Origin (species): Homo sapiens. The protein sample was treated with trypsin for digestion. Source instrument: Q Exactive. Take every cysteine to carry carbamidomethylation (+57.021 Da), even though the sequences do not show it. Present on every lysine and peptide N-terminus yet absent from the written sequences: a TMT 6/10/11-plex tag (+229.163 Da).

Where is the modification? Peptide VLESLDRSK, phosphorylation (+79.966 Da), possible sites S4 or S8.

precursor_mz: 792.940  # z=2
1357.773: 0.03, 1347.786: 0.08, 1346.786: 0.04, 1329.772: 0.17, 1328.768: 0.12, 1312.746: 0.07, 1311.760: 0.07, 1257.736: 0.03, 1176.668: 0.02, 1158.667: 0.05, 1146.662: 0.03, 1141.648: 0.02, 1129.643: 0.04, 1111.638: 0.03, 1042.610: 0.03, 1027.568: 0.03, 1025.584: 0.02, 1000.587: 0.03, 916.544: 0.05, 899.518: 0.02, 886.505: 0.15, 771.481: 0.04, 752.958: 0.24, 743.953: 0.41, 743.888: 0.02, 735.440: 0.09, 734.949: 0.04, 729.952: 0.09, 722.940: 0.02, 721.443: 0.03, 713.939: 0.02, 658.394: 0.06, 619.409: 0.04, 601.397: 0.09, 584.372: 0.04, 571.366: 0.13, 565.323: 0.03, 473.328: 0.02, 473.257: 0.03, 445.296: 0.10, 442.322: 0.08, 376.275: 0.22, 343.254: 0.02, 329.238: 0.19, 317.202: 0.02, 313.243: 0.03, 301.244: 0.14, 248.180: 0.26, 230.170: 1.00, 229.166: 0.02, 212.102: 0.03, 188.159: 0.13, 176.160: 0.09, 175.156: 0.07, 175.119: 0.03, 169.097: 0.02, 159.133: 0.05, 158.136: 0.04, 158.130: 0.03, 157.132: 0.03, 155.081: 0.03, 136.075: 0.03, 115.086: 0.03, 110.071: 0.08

Modified at S8: VLESLDRS[Phospho]K. ion(s): b4 at 658.394, b5 at 771.481 and b6 at 886.505 | fits: S8 | does not fit: S4.

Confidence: secure
Fragment assignments: cleaved tag = 230.170, a1 = 301.244, b1 = 329.238, y1 = 376.275, b2 = 442.322, y2-H3PO4 = 445.296, b3 = 571.366, y3-H3PO4 = 601.397, b4 = 658.394, parent-H3PO4 2+ = 743.953, b5 = 771.481, b6 = 886.505, y6-H3PO4 = 916.544, b7-NH3 = 1025.584, b7 = 1042.610, b8-H3PO4 = 1111.638, y8-H3PO4 = 1158.667